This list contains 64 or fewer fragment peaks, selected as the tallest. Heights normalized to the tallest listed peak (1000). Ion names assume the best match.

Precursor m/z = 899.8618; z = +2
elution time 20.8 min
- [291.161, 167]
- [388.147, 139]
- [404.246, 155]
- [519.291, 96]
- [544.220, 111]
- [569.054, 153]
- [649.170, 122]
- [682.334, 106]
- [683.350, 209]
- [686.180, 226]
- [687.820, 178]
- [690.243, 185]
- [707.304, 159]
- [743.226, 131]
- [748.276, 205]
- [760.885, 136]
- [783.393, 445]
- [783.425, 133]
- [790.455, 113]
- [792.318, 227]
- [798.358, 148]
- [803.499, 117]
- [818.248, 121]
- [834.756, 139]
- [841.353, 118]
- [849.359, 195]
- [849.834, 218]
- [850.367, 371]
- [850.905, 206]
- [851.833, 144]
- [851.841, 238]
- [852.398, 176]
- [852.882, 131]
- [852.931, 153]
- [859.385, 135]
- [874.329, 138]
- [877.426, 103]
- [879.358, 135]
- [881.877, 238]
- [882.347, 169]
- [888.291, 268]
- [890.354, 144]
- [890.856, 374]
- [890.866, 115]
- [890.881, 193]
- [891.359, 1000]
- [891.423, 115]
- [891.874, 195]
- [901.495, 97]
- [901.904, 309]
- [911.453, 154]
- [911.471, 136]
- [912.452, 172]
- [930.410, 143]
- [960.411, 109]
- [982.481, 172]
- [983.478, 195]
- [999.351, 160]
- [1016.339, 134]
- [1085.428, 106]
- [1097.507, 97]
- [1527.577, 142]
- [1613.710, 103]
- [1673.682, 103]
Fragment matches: [(404.246, "y4"), (682.334, "y6 +YD"), (783.393, "y7 +T"), (911.453, "y8 +Q"), (982.481, "y9 +A"), (1097.507, "y10 +D"), (388.147, "b4"), (888.291, "b8"), (1016.339, "b9 +Q"), (890.856, "prec-H2O(2+)"), (891.359, "prec-NH3(2+)"), (912.452, "y8 M+1"), (983.478, "y9 M+1")]
Ranking:
1) QGSDAY[Phospho]DAQTYDVASK (0.70)
2) QGS[Phospho]DAYDAQTYDVASK (0.15)
Protein: Midasin (MDN1, Q9NU22); Species: Homo sapiens

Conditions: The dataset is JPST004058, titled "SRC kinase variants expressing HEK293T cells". Taxon: Homo sapiens. Experimental condition: strain: HEK293T; material: cell lysate; extract: TiO2 phosphopeptide enrichment. The digestion used trypsin.